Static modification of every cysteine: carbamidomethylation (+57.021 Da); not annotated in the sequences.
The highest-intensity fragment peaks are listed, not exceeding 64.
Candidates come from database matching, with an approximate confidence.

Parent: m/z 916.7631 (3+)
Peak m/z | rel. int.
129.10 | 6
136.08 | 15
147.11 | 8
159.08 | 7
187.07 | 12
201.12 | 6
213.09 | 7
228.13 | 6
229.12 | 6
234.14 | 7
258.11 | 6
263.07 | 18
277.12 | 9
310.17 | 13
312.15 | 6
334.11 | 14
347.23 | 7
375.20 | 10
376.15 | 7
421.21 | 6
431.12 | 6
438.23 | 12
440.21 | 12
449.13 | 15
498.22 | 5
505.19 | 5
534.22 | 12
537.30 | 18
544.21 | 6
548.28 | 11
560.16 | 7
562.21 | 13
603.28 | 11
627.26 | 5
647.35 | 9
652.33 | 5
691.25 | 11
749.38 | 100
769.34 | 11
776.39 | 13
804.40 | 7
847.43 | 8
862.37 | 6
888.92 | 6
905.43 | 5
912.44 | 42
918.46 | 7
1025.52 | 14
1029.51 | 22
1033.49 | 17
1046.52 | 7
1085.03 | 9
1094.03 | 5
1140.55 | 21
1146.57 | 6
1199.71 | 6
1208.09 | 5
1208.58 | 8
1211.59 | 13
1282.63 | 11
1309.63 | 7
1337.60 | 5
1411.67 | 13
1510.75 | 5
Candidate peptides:
* GEM(ox)DLEPLAHEVEAADLYPDVQYK	very high, 99%
Modifications: oxidation on M3
Calculated monoisotopic mass: 2747.2636 Da
Precursor error: +1.4 ppm
Share of listed intensity explained: 83%
Cleavages seen: 19 of 23
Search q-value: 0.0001
Observed mass: 2747.267 Da
Interpreted peaks:
ion	m/z
y1-H2O	129.10
imm Y	136.08
y1	147.11
a2	159.08
b2	187.07
internal DL-CO	201.12
internal PD	213.09
internal VQ	228.13
internal DL	229.12
internal AAD	258.11
internal M(ox)D	263.07
y2	310.17
internal PDV	312.15
b3	334.11
y6^2+	375.20
internal YPD	376.15
y3-NH3	421.21
b4-H2O	431.12
y3	438.23
internal PDVQ	440.21
b4	449.13
b5-CH4SO	498.22
internal EM(ox)DL	505.19
a5	534.22
y4	537.30
b5-H2O	544.21
internal PLAHE	548.28
b5	562.21
internal PDVQY	603.28
b6-CH4SO	627.26
internal PLAHEV	647.35
y5	652.33
b6	691.25
y6	749.38
b14^2+	769.34
b16^2+	862.37
y15^2+	888.92
y7	912.44
y8	1025.52
y18^2+	1029.51
y19-H2O^2+	1085.03
y19^2+	1094.03
y9	1140.55
y21^2+	1208.09
y10	1211.59
y11	1282.63
b12	1337.60
y12	1411.67
y13	1510.75

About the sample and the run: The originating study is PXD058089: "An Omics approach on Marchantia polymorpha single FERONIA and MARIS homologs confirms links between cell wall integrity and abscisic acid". The sample was taken from Marchantia polymorpha. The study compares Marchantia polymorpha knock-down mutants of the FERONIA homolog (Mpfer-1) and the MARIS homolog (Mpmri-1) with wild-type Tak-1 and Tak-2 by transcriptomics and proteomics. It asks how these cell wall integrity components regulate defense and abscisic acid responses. Sample conditions: run type: fraction series; material: thallus with rhizoids; pooled conditions: Tak-1, Tak-2, Mpfer-1, Mpmri-1; extract: strong cation exchange fractionation; fraction: SCX fraction 6. Proteolytic enzyme: trypsin. Spectra from Q Exactive Plus, fragmentation method HCD.